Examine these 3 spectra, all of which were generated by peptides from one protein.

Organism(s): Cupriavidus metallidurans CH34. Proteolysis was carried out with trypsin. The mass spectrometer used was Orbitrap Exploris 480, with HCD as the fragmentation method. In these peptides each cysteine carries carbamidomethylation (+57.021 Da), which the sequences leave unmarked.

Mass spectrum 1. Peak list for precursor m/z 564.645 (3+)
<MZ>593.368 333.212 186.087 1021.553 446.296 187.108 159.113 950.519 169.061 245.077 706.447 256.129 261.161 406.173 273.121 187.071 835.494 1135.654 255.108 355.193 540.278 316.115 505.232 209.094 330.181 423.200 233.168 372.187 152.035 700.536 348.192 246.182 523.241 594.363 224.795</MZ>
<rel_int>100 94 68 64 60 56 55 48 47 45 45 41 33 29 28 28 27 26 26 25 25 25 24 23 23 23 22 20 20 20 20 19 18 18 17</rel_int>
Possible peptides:
#1 GQSVSVIADELFLSVK	99%
Matched peaks: {"int(SV-CO)": 159.113, "b2-NH3": 169.061, "b2": 186.087, "int(AD)": 187.071, "int(SV)": 187.108, "int(DE)": 245.077, "y2": 246.182, "b3-H2O": 255.108, "int(LF)": 261.161, "b3": 273.121, "int(ADE)": 316.115, "int(FLS-H2O)": 330.181, "y3": 333.212, "int(FLS)": 348.192, "b4": 372.187, "y4": 446.296, "int(DELF)": 505.232, "b6-H2O": 540.278, "y5": 593.368, "y6": 706.447, "y7": 835.494, "y8": 950.519, "y9": 1021.553}

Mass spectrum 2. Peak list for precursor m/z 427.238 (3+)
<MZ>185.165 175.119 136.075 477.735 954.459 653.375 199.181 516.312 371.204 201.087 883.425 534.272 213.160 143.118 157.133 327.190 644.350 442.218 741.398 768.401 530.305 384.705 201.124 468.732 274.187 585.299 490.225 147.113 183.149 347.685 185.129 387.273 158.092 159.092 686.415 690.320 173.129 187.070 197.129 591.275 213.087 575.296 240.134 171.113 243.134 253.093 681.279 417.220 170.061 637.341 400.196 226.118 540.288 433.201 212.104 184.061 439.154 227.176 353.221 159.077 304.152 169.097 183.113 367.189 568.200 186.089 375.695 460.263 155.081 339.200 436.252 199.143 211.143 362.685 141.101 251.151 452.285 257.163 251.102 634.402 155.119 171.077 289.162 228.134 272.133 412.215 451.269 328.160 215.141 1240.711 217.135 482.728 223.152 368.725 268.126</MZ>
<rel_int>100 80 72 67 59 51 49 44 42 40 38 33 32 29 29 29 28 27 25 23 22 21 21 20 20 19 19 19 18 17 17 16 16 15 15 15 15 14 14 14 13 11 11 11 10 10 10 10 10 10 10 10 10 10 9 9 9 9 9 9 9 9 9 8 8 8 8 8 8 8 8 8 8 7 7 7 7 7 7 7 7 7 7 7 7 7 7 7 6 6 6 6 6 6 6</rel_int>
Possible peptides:
#1 VLIADDHEIVR	99%
Matched peaks: {"int(IA-CO)": 157.133, "y1-NH3": 158.092, "int(AD-CO)": 159.077, "y1": 175.119, "int(IA)": 185.129, "a2": 185.165, "int(AD)": 187.070, "int(LI-CO)": 199.181, "b2": 213.160, "int(EI-CO)": 215.141, "int(LI)": 227.176, "int(EI)": 243.134, "int(DH)": 253.093, "y2-NH3": 257.163, "y2": 274.187, "y5^2+": 327.190, "y6-H2O^2+": 375.695, "y6^2+": 384.705, "y3": 387.273, "int(ADDH)": 439.154, "y7^2+": 442.218, "y8-H2O^2+": 468.732, "y8^2+": 477.735, "y4": 516.312, "y9^2+": 534.272, "y5": 653.375, "y6": 768.401, "y7": 883.425, "y8": 954.459}

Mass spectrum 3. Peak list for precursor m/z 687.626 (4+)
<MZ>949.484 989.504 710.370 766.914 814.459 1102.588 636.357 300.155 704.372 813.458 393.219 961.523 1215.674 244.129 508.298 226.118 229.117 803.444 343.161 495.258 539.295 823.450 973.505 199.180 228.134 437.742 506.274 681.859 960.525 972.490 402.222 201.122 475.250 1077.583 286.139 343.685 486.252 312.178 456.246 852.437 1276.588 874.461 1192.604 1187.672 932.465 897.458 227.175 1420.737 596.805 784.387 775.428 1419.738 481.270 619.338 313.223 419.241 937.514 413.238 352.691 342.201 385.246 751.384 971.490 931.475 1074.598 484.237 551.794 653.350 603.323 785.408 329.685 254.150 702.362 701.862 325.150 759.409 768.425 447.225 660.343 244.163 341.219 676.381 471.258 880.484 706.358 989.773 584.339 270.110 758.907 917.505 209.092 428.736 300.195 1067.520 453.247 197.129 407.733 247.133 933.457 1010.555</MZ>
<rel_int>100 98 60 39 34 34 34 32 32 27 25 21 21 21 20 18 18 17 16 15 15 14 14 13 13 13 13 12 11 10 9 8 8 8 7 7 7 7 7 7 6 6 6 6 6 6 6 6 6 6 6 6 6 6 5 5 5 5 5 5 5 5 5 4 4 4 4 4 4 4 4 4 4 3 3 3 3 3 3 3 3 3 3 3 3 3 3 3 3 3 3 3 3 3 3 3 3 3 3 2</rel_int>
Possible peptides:
#1 RYVSPTVADLLIGGLDKPTDQPVHR	99%
Matched peaks: {"int(PV)": 197.129, "int(LL-CO)": 199.180, "b3-H2O^2+": 201.122, "int(QP)": 226.118, "int(LL)": 227.175, "int(IGG)": 228.134, "int(DK)": 244.129, "int(SPT)": 286.139, "y2": 312.178, "int(LIGG)": 341.219, "int(DLL)": 342.201, "int(GGLD)": 343.161, "b6-H2O^2+": 343.685, "b6^2+": 352.691, "b7-H2O^2+": 393.219, "b7^2+": 402.222, "b3": 419.241, "b8-H2O^2+": 428.736, "b8^2+": 437.742, "int(YVSP)": 447.225, "y8^2+": 475.250, "int(PTVAD)": 484.237, "b9-H2O^2+": 486.252, "b9^2+": 495.258, "b4": 506.274, "y4": 508.298, "y9^2+": 539.295, "b10^2+": 551.794, "y10^2+": 596.805, "b5": 603.323, "y5-NH3": 619.338, "y5": 636.357, "y11^2+": 653.350, "a6": 676.381, "y12^2+": 681.859, "y13-NH3^2+": 701.862, "y13-NH3^2+ iso1": 702.362, "b6": 704.372, "y13^2+": 710.370, "y6": 751.384, "y14^2+": 766.914, "b7": 803.444, "y15-H2O^2+": 814.459, "y15^2+": 823.450, "y7": 852.437, "y8-H2O": 931.475, "y8-NH3": 932.465, "y17^2+": 937.514, "y8": 949.484, "b9-H2O": 971.490, "b9-NH3": 972.490, "b9": 989.504, "a10": 1074.598, "y9": 1077.583, "b10": 1102.588, "a11": 1187.672, "y10": 1192.604, "b11": 1215.674, "y13": 1419.738, "y13 iso1": 1420.737}
Probable co-eluting peptide: IDAIFPLGAAAGTR (2+, m/z 686.88): b2 229.117, b3 300.155, b4 413.238, y9 813.458, y10 960.525

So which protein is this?
Response regulator, NarL-family (Rmet_0090, Q1LSA0).

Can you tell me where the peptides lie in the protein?
VLIADDHEIVR (4-14), RYVSPTVADLLIGGLDKPTDQPVHR (123-147), GQSVSVIADELFLSVK (163-178).

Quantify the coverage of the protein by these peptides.
The protein has 210 residues and they cover 52 of them (25%).